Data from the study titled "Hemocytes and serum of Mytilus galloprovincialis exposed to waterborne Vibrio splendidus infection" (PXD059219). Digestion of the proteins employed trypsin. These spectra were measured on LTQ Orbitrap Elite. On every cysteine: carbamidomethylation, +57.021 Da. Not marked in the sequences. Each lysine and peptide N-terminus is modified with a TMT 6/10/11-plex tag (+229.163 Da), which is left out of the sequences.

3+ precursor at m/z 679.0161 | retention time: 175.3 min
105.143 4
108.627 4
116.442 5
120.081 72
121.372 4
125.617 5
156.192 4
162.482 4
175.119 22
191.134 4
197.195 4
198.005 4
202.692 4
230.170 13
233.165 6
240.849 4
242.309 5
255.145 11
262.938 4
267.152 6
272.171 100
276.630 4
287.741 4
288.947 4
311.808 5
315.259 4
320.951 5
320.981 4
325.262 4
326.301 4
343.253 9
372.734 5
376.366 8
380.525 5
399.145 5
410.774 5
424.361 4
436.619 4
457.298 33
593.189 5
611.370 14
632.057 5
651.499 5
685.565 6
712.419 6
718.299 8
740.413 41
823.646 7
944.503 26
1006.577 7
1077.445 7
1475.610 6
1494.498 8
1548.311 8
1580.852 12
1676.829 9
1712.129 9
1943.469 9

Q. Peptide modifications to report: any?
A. None.

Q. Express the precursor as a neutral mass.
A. The calculation (m/z − 1.00728) × 3 returns 2034.026 Da.

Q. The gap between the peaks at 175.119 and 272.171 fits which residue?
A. Observed 97.052, residue mass 97.053, matched to proline (P).

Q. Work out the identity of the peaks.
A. 175.119 y1+ +R, 272.171 y2+ +P, 718.299 y6+, 343.253 b1+ +I, 457.298 b2+ +N, 611.370 b4+ +PG, 740.413 b5+ +E, 944.503 b7+ +FG, 255.145 y2-NH3+, 315.259 a1+, 712.419 a5+, 120.081 immonium F, 230.170 whole tag

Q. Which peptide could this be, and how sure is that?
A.
1. INPGEFGLFLSDEDPR	confident